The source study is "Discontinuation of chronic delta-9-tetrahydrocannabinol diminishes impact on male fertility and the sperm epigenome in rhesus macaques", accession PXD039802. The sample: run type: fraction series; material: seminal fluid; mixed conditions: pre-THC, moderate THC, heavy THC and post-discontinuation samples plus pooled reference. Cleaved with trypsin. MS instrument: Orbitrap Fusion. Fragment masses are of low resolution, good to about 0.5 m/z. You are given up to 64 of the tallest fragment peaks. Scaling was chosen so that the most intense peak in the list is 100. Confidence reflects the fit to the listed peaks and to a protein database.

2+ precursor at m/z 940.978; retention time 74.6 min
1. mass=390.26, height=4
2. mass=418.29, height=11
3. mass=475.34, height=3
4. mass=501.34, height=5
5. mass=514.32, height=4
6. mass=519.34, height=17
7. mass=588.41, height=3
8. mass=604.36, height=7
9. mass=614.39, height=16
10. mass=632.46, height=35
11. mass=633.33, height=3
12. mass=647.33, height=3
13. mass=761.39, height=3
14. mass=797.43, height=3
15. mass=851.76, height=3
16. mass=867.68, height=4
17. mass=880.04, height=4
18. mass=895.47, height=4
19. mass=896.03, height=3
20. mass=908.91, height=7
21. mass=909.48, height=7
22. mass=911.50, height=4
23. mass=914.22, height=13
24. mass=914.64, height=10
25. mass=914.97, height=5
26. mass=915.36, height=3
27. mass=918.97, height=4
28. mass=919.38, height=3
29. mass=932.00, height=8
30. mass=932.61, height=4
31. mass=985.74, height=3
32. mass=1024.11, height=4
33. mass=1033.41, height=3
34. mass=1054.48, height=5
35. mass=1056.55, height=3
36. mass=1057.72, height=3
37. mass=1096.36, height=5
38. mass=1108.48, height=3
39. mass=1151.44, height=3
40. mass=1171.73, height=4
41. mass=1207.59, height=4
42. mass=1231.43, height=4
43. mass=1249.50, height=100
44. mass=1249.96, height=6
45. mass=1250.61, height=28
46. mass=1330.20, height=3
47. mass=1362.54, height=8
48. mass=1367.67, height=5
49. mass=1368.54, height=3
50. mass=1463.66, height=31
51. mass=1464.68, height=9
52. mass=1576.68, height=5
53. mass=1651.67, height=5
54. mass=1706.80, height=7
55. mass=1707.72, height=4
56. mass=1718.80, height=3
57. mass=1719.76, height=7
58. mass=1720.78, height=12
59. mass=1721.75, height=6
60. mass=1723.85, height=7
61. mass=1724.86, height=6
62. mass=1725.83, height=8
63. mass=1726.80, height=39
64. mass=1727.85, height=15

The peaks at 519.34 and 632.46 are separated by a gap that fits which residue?
The residue matching the gap of 113.12 is leucine or isoleucine (L/I), residue mass 113.08.

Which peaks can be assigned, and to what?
{"390.26": "a1+", "418.29": "b1+", "501.34": "b2-H2O+", "514.32": "y4+", "519.34": "b2+", "604.36": "a3+", "614.39": "b3-H2O+", "632.46": "b3+", "633.33": "b3+ 13C", "761.39": "y6+", "932.00": "precursor-H2O++", "1033.41": "b7+", "1207.59": "b9+", "1231.43": "y11-H2O+", "1249.50": "y11+", "1362.54": "y12+", "1367.67": "b10+", "1368.54": "b10+ 13C", "1463.66": "y13+", "1706.80": "b13+", "1707.72": "b13+ 13C"}

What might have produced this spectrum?
(+304.21)-LTLPGC(+57.02)SSSC(+57.02)PLER (very strong, 99%)